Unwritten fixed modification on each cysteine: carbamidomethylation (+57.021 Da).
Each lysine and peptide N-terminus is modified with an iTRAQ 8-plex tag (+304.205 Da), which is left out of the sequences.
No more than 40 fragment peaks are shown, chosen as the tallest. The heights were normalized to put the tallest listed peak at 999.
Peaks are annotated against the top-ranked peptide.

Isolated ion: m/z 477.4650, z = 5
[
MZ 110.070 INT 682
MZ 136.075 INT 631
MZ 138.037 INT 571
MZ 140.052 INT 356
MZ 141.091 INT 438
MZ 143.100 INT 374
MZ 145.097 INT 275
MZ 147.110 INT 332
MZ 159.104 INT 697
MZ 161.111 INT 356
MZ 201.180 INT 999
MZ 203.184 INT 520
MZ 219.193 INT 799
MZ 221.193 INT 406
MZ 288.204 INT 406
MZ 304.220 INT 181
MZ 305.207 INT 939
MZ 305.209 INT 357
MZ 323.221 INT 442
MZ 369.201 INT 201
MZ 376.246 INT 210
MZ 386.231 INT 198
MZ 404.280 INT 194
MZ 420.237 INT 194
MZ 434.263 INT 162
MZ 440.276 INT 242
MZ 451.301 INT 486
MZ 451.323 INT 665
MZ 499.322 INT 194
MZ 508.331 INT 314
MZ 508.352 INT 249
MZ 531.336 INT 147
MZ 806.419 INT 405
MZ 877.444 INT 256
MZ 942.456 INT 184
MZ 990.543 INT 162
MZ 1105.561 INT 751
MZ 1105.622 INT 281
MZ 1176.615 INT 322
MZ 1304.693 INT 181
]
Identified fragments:
ion	m/z
y1	451.323
y2	508.331
b1	434.263
b4	806.419
b6	990.543
b7	1105.561
b8	1176.615
b10	1304.693
whole tag	305.209
Putative peptide: ERTDALDAAGNTTAAIGK (0.90)
Modifications: only the fixed ones | Mass error: -3.3 ppm | Observed mass: 2382.289 Da | Stretches of unproven order: R2-D4, A5-L6, A9-G10, N11-I16

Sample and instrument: Taxonomy: Arachis hypogaea. Digestion was done with trypsin. Tandem mass spectra were obtained on TripleTOF 5600.